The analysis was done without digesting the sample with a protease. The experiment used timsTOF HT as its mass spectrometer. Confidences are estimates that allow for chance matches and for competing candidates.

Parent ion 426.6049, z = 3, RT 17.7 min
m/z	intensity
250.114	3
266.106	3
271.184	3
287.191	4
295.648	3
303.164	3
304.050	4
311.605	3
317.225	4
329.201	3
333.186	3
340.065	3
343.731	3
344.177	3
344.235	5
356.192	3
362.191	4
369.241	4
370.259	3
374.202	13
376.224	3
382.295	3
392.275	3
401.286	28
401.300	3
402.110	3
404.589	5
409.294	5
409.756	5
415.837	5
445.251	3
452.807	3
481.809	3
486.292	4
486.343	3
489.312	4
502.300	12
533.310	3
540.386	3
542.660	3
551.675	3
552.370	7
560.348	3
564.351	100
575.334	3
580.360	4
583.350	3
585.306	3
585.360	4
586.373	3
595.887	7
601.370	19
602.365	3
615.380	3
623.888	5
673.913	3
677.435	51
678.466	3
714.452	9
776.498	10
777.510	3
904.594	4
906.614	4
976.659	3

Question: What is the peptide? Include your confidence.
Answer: SSKAKVIYLIR
Reliability: 0.99

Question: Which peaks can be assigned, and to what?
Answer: b3 (303.16), b4-H2O (356.19), b4 (374.20), int. VIY (376.22), y3 (401.29), y7^2+ (452.81), b5 (502.30), y9^2+ (552.37), y4 (564.35), b6-H2O (583.35), y10^2+ (595.89), b6 (601.37), y5 (677.44), b7 (714.45), y6 (776.50), y7 (904.59)

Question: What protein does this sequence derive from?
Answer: Sulfotransferase 2A6 (Sult2a6, B2RVI8), residues 111 to 121; number of other genes with the same peptide: 1.

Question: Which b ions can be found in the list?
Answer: b3, b4, b5, b6 and b7.

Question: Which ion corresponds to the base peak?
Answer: Assignment for m/z 564.351: y4, i.e. the last 4 residues (YLIR), charge 1+.